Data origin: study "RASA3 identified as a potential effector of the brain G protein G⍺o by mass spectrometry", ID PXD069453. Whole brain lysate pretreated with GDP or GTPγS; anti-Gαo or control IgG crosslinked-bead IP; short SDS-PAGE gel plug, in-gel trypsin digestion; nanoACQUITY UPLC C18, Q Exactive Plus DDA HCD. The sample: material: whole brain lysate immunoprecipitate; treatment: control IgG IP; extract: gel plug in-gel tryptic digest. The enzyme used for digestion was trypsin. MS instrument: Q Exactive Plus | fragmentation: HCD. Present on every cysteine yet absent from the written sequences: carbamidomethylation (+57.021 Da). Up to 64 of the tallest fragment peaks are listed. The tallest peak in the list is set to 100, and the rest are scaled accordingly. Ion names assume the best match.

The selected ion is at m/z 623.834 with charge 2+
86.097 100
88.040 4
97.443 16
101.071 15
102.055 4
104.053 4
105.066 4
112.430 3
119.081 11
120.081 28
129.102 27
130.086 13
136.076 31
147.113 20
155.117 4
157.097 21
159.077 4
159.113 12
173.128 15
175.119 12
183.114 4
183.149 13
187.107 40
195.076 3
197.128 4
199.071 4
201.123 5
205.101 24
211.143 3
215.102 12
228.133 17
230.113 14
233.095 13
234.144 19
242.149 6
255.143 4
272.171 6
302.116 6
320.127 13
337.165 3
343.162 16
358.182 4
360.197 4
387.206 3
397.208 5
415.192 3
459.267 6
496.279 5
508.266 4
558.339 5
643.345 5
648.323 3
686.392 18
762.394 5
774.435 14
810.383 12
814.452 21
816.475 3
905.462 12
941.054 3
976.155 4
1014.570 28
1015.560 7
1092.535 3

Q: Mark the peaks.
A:
- 86.097: L/I immonium
- 101.071: Q immonium
- 104.053: M immonium
- 175.119: y1
- 205.101: a2
- 233.095: b2
- 302.116: b3-H2O
- 320.127: b3
- 360.197: y3
- 459.267: y4
- 558.339: y5
- 686.392: y6
- 814.452: y7
- 1014.570: y9

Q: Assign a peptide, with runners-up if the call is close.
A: {"TMSLQQVVNAR": "almost certain"}

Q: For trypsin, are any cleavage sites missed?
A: No site was missed.

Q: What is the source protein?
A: Unconventional myosin-Vb (Myo5b, P21271), residues 391 to 401.

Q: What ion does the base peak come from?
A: m/z 86.097 is L/I immonium: the immonium ion of leucine or isoleucine.

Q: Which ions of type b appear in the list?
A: b2 and b3.